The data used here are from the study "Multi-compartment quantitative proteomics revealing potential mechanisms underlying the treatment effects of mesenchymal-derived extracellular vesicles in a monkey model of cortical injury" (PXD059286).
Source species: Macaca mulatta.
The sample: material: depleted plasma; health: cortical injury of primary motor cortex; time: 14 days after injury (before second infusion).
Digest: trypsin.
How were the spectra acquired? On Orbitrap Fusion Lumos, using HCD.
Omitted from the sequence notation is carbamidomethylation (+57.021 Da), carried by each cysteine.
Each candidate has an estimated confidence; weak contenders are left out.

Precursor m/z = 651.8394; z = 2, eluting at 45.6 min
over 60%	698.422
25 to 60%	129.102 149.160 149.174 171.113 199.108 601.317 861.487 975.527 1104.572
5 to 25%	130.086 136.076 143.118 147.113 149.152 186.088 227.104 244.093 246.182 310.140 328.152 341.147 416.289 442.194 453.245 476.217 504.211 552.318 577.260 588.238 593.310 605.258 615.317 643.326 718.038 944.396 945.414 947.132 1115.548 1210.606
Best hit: TPENYPNAGLVK
Assignment confidence: 99%
Could also be: none in contention
PTMs: none
Elemental formula: C58H91N15O19
Calculated monoisotopic mass: 1301.6616 Da
Precursor mass error: +2.1 ppm
Backbone bonds with an ion: 8 of 11
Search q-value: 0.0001
Neutral mass: 1301.664 Da
Stretches of unproven order: P6-A8, G9-L10
Peak labels:
m/z 698.42: y7
m/z 601.32: y11^2
m/z 1104.57: y10
m/z 975.53: y9
m/z 199.11: b2
m/z 861.49: y8
m/z 171.11: a2
m/z 129.10: y1-18
m/z 147.11: y1
m/z 442.19: b4
m/z 227.10: internal PE
m/z 605.26: b5
m/z 246.18: y2
m/z 130.09: y1-17
m/z 341.15: internal PEN
m/z 328.15: b3
m/z 577.26: a5
m/z 310.14: b3-18
m/z 504.21: internal PENY
m/z 136.08: immonium Y
m/z 416.29: y4
m/z 244.09: internal EN
m/z 552.32: internal PNAGLV
m/z 588.24: b5-17
m/z 643.33: precursor-17^2
m/z 453.25: internal PNAGL
m/z 186.09: internal NA